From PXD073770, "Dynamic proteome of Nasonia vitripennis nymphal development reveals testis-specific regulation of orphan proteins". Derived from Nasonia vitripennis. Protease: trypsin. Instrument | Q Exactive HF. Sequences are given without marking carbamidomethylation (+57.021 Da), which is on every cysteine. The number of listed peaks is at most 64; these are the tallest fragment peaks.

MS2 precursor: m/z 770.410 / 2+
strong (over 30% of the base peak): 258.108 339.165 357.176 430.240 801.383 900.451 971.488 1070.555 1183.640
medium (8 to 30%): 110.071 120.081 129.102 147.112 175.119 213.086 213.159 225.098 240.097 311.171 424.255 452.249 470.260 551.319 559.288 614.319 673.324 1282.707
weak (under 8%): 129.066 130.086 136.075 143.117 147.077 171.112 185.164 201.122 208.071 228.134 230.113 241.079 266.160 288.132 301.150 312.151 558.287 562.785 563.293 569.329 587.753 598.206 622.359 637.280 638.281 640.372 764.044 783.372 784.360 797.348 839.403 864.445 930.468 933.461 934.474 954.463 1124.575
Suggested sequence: EQVLVAVQNEPSAR - 0.99
Explained intensity: 71%; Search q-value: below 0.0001; Protein: TOG domain-containing protein (100114314, A0A7M7G908); Measured neutral mass: 1538.805 Da
Marked peaks:
* 175.119 = y_1
* 430.240 = y_4
* 673.324 = y_6
* 801.383 = y_7
* 900.451 = y_8
* 971.488 = y_9
* 1070.555 = y_10
* 1183.640 = y_11
* 1282.707 = y_12
* 258.108 = b_2
* 357.176 = b_3
* 470.260 = b_4
* 569.329 = b_5
* 783.372 = y_7-H2O
* 784.360 = y_7-NH3
* 954.463 = y_9-NH3
* 240.097 = b_2-H2O
* 241.079 = b_2-NH3
* 339.165 = b_3-H2O
* 452.249 = b_4-H2O
* 551.319 = b_5-H2O
* 622.359 = b_6-H2O
* 230.113 = a_2
* 143.117 = internal VA-CO
* 171.112 = internal VA
* 185.164 = internal VL-CO
* 213.159 = internal VL
* 228.134 = internal QV